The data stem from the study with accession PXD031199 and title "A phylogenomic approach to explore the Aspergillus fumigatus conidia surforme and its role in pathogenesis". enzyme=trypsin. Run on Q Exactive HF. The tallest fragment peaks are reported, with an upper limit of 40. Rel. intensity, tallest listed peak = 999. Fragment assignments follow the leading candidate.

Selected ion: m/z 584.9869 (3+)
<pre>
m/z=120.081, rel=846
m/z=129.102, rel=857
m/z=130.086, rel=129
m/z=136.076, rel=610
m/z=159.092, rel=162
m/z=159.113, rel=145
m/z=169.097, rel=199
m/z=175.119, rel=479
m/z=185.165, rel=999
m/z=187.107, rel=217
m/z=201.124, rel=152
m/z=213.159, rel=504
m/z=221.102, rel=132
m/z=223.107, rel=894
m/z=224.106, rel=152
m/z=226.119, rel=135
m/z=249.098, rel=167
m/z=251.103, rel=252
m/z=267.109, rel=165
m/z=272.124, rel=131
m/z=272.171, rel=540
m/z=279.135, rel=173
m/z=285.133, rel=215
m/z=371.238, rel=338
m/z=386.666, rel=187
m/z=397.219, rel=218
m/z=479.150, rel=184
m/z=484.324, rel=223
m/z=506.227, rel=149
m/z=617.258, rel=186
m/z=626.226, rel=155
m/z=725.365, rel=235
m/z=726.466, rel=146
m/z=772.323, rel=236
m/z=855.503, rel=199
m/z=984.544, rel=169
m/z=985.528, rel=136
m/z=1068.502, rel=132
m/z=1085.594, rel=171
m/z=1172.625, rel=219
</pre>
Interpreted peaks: 175.119 -> y1+ +R, 272.171 -> y2+ +P, 371.238 -> y3+ +V, 484.324 -> y4+ +I, 726.466 -> y6+ +NK, 855.503 -> y7+ +E, 984.544 -> y8+ +E, 1085.594 -> y9+ +T, 1172.625 -> y10+ +S, 213.159 -> b2+ +VL, 185.165 -> a2+, 272.124 -> int. VDG
Ranking:
#1 VLVDGPSTEENKIVPR	99%
Modified residues: none | Chemical formula: C76H129N21O26 | Bonds covered: 10 of 15 | Observed mass: 1751.939 Da | Order not shown by the fragments: V1-L2, V3-P6, N11-K12